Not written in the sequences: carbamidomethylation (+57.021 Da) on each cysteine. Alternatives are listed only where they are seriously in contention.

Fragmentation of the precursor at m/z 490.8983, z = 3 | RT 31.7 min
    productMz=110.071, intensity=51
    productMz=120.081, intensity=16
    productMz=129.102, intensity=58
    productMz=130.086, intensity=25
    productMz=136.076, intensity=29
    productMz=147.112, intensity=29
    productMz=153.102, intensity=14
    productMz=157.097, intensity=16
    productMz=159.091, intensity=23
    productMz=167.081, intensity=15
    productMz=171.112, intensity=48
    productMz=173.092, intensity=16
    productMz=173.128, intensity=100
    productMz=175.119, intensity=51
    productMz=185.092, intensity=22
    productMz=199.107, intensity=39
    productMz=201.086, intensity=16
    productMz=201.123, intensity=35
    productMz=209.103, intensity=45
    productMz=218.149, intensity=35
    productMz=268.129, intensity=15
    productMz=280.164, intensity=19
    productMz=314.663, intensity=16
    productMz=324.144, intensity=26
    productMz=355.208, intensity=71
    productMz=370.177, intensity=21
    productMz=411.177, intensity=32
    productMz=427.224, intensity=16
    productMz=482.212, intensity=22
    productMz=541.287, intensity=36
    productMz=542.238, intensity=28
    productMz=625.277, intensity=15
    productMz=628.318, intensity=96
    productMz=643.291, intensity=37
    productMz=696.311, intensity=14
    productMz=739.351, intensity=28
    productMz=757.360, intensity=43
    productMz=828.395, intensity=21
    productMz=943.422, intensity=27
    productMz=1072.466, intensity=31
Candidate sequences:
1) TPSIEDAESWHAK (prob. 0.99)
Intensity explained: 79%
Bonds covered: 10 of 12
Stretches of unproven order: T1-P2, S3-I4
Peak assignments: 110.07 (H immonium), 129.10 (y(1)-H2O), 130.09 (y(1)-NH3), 147.11 (y(1)), 157.10 (internal PS-CO), 159.09 (W immonium), 167.08 (internal PS-H2O), 171.11 (a(2)), 173.09 (internal AE-CO), 185.09 (internal PS), 199.11 (b(2)), 201.09 (internal AE), 201.12 (y(2)-NH3), 209.10 (internal HA), 218.15 (y(2)), 268.13 (b(3)-H2O), 314.66 (y(5)++), 324.14 (internal WH), 355.21 (y(3)), 370.18 (y(6)-H2O++), 411.18 (internal SWH), 482.21 (internal SWHA), 541.29 (y(4)), 625.28 (b(6)-H2O), 628.32 (y(5)), 643.29 (b(6)), 696.31 (b(7)-H2O), 739.35 (y(6)-H2O), 757.36 (y(6)), 828.40 (y(7)), 943.42 (y(8)), 1072.47 (y(9))

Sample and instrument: The material is from Homo sapiens. Fragmented using HCD.